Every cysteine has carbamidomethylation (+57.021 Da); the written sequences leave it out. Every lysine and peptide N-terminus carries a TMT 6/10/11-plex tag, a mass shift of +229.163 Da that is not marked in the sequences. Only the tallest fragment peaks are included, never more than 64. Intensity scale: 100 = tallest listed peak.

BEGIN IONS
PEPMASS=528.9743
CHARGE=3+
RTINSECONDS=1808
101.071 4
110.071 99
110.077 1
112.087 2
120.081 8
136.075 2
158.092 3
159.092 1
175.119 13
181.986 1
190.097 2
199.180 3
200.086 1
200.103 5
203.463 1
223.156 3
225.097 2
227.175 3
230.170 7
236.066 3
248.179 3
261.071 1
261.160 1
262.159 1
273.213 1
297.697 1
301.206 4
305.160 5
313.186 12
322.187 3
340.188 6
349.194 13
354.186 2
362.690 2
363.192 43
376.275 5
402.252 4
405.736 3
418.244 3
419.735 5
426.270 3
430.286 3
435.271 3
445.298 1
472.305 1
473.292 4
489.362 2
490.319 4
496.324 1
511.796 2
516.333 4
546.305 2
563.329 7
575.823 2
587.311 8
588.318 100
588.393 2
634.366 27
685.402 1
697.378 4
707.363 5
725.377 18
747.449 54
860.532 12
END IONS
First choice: ATADHILAQLFR [very high, 99%]
Molecular formula: C69[13C]4H118N19[15N]O19; Precursor error: +1.5 ppm; Matched intensity: 86%; Bonds covered: 11 of 11; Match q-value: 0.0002; From protein: Cupin type-1 domain-containing protein (CUPIN1B, A0A8V0Y803); Residues: 439-450; Protein's organism: Gallus gallus; Precursor neutral mass: 1583.901 Da; Residues whose order the peaks leave open: none
Fragment assignments: 175.119 = y1 | 322.187 = y2 | 435.271 = y3 | 563.329 = y4 | 634.366 = y5 | 747.449 = y6 | 860.532 = y7 | 301.206 = b1 | 402.252 = b2 | 473.292 = b3 | 588.318 = b4 | 725.377 = b5 | 363.192 = b5++ | 419.735 = b6++ | 511.796 = b8++ | 575.823 = b9++ | 158.092 = y1-NH3 | 305.160 = y2-NH3 | 418.244 = y3-NH3 | 546.305 = y4-NH3 | 707.363 = b5-H2O | 354.186 = b5-H2O++ | 273.213 = a1 | 445.298 = a3 | 697.378 = a5 | 199.180 = IL-CO internal | 200.103 = AQ internal | 227.175 = IL internal | 261.160 = LF internal | 313.186 = LAQ internal | 426.270 = ILAQ internal | 101.071 = imm(Q) | 110.071 = imm(H) | 112.087 = imm(R-NH3) | 120.081 = imm(F) | 230.170 = whole tag

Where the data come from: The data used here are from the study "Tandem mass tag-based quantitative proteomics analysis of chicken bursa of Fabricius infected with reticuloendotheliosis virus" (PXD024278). The biological material was derived from Gallus gallus. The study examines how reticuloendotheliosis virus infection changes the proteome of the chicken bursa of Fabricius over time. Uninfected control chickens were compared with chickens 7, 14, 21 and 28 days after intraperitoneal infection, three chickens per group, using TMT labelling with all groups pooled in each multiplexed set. Conditions of this sample: strain: specific-pathogen-free chicken; material: bursa of Fabricius; fraction: 5. Digestion: trypsin. MS2 spectra: HCD, acquired on Q Exactive Plus.